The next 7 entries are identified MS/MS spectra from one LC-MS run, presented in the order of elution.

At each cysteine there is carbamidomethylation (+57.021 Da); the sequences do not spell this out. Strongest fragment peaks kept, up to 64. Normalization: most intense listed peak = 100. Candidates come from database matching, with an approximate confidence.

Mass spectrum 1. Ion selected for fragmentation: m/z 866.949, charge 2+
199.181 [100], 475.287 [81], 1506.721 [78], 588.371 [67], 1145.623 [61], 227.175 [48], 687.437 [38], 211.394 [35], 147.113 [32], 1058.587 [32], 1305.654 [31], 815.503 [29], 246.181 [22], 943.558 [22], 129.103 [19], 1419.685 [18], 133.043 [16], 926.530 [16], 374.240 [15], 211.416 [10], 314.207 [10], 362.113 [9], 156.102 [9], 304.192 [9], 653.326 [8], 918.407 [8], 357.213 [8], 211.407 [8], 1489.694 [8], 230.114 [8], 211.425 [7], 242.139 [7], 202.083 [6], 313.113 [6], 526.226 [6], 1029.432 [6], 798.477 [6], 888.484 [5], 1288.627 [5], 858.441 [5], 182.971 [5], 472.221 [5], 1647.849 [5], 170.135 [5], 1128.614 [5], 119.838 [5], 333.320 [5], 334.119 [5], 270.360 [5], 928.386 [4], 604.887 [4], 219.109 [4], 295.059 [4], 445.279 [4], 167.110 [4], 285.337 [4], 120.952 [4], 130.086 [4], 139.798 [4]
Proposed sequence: LISNCSDQQVLTQVK [99%]
Chemical formula: C72H125N21O26S | Share of listed intensity explained: 82%
Assignments: 129.103 is y1-H2O | 130.086 is y1-NH3 | 133.043 is Imm-C(cam) | 147.113 is y1 | 199.181 is a2 | 202.083 is internal SN | 227.175 is b2 | 230.114 is internal TQ | 246.181 is y2 | 314.207 is b3 | 357.213 is y3-NH3 | 362.113 is internal SNC | 374.240 is y3 | 475.287 is y4 | 588.371 is y5 | 653.326 is y11^2 | 687.437 is y6 | 798.477 is y7-NH3 | 815.503 is y7 | 858.441 is p-NH3^2 | 918.407 is b8 | 926.530 is y8-NH3 | 943.558 is y8 | 1029.432 is b9-NH3 | 1058.587 is y9 | 1145.623 is y10 | 1288.627 is y11-NH3 | 1305.654 is y11 | 1419.685 is y12 | 1489.694 is y13-NH3 | 1506.721 is y13

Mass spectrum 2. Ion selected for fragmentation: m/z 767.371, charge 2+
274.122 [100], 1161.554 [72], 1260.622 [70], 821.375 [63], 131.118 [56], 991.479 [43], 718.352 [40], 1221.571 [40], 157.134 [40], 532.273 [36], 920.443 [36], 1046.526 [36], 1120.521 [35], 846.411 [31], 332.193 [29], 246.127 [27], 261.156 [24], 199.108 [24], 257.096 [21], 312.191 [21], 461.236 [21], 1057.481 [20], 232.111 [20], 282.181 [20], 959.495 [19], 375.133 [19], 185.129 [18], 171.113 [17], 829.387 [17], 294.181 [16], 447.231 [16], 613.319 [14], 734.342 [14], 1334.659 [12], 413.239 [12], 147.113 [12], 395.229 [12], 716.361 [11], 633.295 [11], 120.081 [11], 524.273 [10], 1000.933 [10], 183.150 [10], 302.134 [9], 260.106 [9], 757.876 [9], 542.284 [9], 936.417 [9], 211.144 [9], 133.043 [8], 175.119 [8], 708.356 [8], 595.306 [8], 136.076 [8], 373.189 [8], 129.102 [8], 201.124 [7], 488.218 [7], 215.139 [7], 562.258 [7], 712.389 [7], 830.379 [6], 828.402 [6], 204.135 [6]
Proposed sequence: LCVDSLQWAEAGGK [99%]
Chemical formula: C66H104N18O22S | Share of listed intensity explained: 48%
Assignments: 129.102 is y1-H2O | 133.043 is Imm-C(cam) | 147.113 is y1 | 201.124 is internal SL | 204.135 is y2 | 232.111 is internal CV-CO | 246.127 is a2 | 260.106 is internal CV | 261.156 is y3 | 274.122 is b2 | 302.134 is internal VDS | 332.193 is y4 | 373.189 is b3 | 375.133 is internal CVD | 461.236 is y5 | 488.218 is b4 | 532.273 is y6 | 718.352 is y7 | 828.402 is y8-H2O | 829.387 is y8-NH3 | 846.411 is y8 | 959.495 is y9 | 1046.526 is y10 | 1161.554 is y11 | 1260.622 is y12

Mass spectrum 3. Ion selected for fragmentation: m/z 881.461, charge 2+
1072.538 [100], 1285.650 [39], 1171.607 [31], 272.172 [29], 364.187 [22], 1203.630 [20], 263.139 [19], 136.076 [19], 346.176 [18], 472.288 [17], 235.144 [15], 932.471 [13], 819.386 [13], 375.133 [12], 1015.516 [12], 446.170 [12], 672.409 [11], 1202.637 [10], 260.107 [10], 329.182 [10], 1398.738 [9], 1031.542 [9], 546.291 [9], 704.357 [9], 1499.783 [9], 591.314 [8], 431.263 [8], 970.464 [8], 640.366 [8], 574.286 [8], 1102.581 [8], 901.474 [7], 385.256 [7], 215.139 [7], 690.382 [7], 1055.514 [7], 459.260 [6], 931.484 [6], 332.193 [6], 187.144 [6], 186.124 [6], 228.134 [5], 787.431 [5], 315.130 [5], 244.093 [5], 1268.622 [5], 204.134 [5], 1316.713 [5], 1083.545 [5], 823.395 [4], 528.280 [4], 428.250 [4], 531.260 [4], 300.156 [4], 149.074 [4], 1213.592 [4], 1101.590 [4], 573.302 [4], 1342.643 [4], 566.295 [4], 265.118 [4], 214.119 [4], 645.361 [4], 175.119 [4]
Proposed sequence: VYTLNVGNNDSISLPR [99%]
Chemical formula: C76H124N22O26 | Share of listed intensity explained: 67%
Assignments: 136.076 is Imm-Y | 175.119 is y1 | 186.124 is internal NV-CO | 187.144 is internal TL-CO | 214.119 is internal NV | 215.139 is internal TL | 228.134 is internal LN | 235.144 is a2 | 263.139 is b2 | 265.118 is internal YT | 272.172 is y2 | 329.182 is internal TLN | 346.176 is b3-H2O | 364.187 is b3 | 385.256 is y3 | 428.250 is internal TLNV | 459.260 is b4-H2O | 472.288 is y4 | 573.302 is b5-H2O | 574.286 is b5-NH3 | 591.314 is b5 | 672.409 is y6 | 690.382 is b6 | 787.431 is y7 | 901.474 is y8 | 1015.516 is y9 | 1055.514 is y10-NH3 | 1072.538 is y10 | 1171.607 is y11 | 1268.622 is y12-NH3 | 1285.650 is y12 | 1398.738 is y13 | 1499.783 is y14
Likely co-fragmented peptide: AGYGAEEIFEQSGFQK [z=2] - 566.295 is y5 | 823.395 is y7 | 970.464 is y8 | 1083.545 is y9

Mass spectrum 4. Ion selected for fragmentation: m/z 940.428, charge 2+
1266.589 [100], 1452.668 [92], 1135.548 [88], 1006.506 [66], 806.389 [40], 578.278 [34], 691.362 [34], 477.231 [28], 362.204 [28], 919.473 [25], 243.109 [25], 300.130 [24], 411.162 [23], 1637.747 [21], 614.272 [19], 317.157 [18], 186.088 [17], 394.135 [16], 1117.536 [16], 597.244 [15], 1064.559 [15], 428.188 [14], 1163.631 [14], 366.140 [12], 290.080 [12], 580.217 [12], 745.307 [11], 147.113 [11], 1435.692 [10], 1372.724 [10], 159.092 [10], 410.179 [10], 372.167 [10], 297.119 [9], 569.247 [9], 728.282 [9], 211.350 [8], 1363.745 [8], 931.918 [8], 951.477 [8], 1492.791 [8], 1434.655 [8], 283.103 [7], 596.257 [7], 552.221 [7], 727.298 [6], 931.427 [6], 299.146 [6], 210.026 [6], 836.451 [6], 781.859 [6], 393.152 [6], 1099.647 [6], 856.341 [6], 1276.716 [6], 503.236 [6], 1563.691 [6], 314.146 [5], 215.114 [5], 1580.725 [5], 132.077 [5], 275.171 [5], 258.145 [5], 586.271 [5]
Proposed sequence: GGQGQWMESLDLTDSQK [99%]
Chemical formula: C78H122N22O30S | Share of listed intensity explained: 79%
Assignments: 147.113 is y1 | 159.092 is Imm-W | 186.088 is internal GQ | 215.114 is a3 | 243.109 is b3 | 258.145 is y2-NH3 | 275.171 is y2 | 283.103 is b4-NH3 | 300.130 is b4 | 314.146 is internal QGQ | 362.204 is y3 | 372.167 is internal GQW | 410.179 is b5-H2O | 411.162 is b5-NH3 | 428.188 is b5 | 477.231 is y4 | 578.278 is y5 | 586.271 is a6 | 596.257 is b6-H2O | 597.244 is b6-NH3 | 614.272 is b6 | 691.362 is y6 | 727.298 is b7-H2O | 728.282 is b7-NH3 | 745.307 is b7 | 781.859 is y13-H2O^2 | 806.389 is y7 | 856.341 is b8-H2O | 919.473 is y8 | 931.427 is p-H2O^2 | 931.918 is p-NH3^2 | 1006.506 is y9 | 1117.536 is y10-H2O | 1135.548 is y10 | 1266.589 is y11 | 1434.655 is y12-H2O | 1452.668 is y12 | 1563.691 is y13-NH3 | 1580.725 is y13 | 1637.747 is y14

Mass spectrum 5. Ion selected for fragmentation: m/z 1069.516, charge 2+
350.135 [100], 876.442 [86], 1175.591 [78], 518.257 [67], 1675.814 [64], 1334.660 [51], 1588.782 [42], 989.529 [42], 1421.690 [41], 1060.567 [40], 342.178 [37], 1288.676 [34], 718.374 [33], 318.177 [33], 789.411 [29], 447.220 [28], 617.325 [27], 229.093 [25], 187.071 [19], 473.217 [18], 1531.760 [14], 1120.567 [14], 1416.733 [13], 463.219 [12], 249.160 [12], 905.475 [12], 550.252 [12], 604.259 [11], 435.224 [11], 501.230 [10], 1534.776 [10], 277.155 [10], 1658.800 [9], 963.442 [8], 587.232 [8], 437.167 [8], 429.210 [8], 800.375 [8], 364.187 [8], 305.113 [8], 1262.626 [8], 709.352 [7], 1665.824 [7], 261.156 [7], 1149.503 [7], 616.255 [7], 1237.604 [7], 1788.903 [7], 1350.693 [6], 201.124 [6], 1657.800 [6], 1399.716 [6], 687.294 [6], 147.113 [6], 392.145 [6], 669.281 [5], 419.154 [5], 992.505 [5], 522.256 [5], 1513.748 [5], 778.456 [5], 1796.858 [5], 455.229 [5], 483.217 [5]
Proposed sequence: NNIMMISPGSTSPVFTDQAK [99%]
Chemical formula: C91H148N24O31S2 | Share of listed intensity explained: 22%
Assignments: 147.113 is y1 | 201.124 is y2-NH3 | 229.093 is b2 | 342.178 is b3 | 463.219 is internal VFTD | 473.217 is b4 | 587.232 is b5-NH3 | 604.259 is b5 | 709.352 is y6 | 905.475 is y8 | 992.505 is y9 | 1237.604 is y12 | 1334.660 is y13 | 1421.690 is y14 | 1534.776 is y15 | 1665.824 is y16 | 1796.858 is y17

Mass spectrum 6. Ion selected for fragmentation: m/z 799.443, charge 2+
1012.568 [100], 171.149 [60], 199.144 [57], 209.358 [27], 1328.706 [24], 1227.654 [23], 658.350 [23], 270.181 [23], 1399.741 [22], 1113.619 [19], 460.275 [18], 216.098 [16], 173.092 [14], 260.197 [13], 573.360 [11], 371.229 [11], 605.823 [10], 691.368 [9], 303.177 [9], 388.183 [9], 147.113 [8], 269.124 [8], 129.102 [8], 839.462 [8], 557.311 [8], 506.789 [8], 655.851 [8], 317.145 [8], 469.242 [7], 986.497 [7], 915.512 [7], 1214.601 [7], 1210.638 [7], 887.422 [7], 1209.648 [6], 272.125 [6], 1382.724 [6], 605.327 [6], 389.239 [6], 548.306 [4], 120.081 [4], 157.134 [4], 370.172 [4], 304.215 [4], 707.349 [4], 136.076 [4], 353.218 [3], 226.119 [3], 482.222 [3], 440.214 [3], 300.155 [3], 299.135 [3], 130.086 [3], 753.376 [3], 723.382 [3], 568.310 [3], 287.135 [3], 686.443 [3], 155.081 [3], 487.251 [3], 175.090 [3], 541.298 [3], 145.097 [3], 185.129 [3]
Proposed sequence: VVATNTPDNLLAELK [99%]
Chemical formula: C70H120N18O24 | Share of listed intensity explained: 80%
Assignments: 129.102 is y1-H2O | 130.086 is y1-NH3 | 145.097 is internal AT-CO | 147.113 is y1 | 155.081 is internal AT-H2O | 157.134 is internal LA-CO | 171.149 is a2 | 173.092 is internal AT | 185.129 is internal LA | 199.144 is b2 | 216.098 is internal TN | 260.197 is y2 | 269.124 is internal ATN-H2O | 270.181 is b3 | 287.135 is internal ATN | 299.135 is internal TNT-H2O | 317.145 is internal TNT | 353.218 is b4-H2O | 371.229 is b4 | 388.183 is internal ATNT | 389.239 is y3 | 440.214 is internal PDNL | 460.275 is y4 | 506.789 is y9^2 | 548.306 is y10-H2O^2 | 557.311 is y10^2 | 568.310 is b6-H2O | 573.360 is y5 | 605.327 is y11-H2O^2 | 605.823 is y11-NH3^2 | 655.851 is y12-H2O^2 | 686.443 is y6 | 691.368 is y13-H2O^2 | 915.512 is y8 | 1012.568 is y9 | 1113.619 is y10 | 1209.648 is b12 | 1210.638 is y11-NH3 | 1227.654 is y11 | 1328.706 is y12 | 1382.724 is y13-NH3 | 1399.741 is y13

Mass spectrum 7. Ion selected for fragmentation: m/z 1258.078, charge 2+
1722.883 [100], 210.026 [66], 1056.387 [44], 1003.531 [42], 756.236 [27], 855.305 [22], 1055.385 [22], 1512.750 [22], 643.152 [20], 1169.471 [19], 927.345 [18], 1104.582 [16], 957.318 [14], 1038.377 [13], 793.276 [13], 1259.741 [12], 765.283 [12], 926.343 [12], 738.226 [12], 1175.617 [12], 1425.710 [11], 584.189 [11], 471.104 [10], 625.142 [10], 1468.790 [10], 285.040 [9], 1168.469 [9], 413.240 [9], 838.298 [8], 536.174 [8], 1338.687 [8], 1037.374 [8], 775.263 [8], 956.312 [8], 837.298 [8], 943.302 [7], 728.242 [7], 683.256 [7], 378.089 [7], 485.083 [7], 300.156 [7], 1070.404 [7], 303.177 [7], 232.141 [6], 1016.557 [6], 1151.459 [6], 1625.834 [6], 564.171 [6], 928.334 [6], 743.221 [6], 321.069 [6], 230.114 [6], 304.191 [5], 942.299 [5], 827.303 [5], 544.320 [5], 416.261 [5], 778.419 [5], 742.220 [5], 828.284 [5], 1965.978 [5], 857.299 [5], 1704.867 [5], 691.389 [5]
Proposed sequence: TQCCGWPISSYATPQSFQLAGR [99%]
Chemical formula: C109H163N31O34S2 | Share of listed intensity explained: 38%
Assignments: 230.114 is b2 | 232.141 is y2 | 303.177 is y3 | 378.089 is internal CCG | 416.261 is y4 | 544.320 is y5 | 564.171 is internal CCGW | 691.389 is y6 | 765.283 is a6 | 775.263 is b6-H2O | 778.419 is y7 | 793.276 is b6 | 1003.531 is y9 | 1104.582 is y10 | 1175.617 is y11 | 1338.687 is y12 | 1425.710 is y13 | 1512.750 is y14 | 1625.834 is y15 | 1704.867 is y16-H2O | 1722.883 is y16 | 1965.978 is y18

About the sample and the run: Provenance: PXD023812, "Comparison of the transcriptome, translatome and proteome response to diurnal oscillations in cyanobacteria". Species sampled: Synechocystis sp. PCC 6803 substr. GT-I. Recorded for this sample: strain: PCC 6803 substrain GT-I; material: cells; medium: BG-11; setting: turbidostat photobioreactor, artificial day-night light regime, 7% CO2. Enzyme: trypsin. The measurements used Q Exactive HF as the mass spectrometer and HCD for fragmentation.